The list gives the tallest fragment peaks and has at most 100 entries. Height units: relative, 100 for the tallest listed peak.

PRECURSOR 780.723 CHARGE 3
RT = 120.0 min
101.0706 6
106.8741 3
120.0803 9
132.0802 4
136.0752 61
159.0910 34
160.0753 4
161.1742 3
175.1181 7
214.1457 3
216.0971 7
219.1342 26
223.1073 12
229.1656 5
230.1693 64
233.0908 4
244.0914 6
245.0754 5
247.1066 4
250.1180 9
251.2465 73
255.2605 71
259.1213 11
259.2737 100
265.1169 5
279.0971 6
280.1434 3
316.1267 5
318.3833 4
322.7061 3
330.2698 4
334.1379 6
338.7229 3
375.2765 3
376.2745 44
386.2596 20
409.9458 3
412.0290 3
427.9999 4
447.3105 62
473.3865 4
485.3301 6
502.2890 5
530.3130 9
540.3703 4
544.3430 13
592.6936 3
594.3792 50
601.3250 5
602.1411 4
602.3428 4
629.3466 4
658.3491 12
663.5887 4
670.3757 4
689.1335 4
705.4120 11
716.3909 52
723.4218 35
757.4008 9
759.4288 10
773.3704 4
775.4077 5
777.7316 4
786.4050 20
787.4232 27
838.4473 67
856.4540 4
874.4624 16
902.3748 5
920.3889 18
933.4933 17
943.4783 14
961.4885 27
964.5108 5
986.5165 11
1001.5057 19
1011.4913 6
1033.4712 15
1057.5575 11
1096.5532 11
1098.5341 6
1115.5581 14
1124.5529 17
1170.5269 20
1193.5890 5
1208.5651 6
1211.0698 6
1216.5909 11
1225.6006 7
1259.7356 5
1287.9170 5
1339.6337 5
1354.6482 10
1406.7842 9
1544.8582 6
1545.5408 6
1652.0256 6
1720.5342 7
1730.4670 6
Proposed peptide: WK(tmt)GDASSYTNYDEFAK(tmt), firm
Formula: C101[13C]8H156N22[15N]2O33
Monoisotopic mass: 2339.1476 Da
Explained intensity: 53%
Bond coverage: 13 of 15
Protein match: Uncharacterized protein (MGAL_10B077548, A0A8B6G9E9)
Protein's organism: Mytilus galloprovincialis
Observed mass: 2339.147 Da
Peak identities:
| m/z | ion |
|---|---|
| 120.0803 | immonium F |
| 136.0752 | immonium Y |
| 159.0910 | immonium W |
| 216.0971 | TN internal |
| 230.1693 | cleaved tag |
| 244.0914 | GDA internal |
| 245.0754 | DE internal |
| 247.1066 | YT-H2O internal |
| 265.1169 | YT internal |
| 279.0971 | YD internal |
| 376.2745 | y1+ |
| 447.3105 | y2+ |
| 530.3130 | K(tmt)GD internal |
| 544.3430 | b2+ |
| 594.3792 | y3+ |
| 705.4120 | y4-H2O+ |
| 716.3909 | b4+ |
| 723.4218 | y4+ |
| 759.4288 | a5+ |
| 787.4232 | b5+ |
| 838.4473 | y5+ |
| 856.4540 | b6-H2O+ |
| 874.4624 | b6+ |
| 933.4933 | a7+ |
| 943.4783 | b7-H2O+ |
| 961.4885 | b7+ |
| 1001.5057 | y6+ |
| 1096.5532 | a8+ |
| 1098.5341 | y7-NH3+ |
| 1115.5581 | y7+ |
| 1124.5529 | b8+ |
| 1208.5651 | b9-NH3+ |
| 1216.5909 | y8+ |
| 1225.6006 | b9+ |
| 1339.6337 | b10+ |

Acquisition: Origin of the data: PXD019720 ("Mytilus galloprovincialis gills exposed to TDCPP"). The sample under study is from Mytilus galloprovincialis. The protease used was trypsin. Instrument of acquisition: LTQ Orbitrap Elite.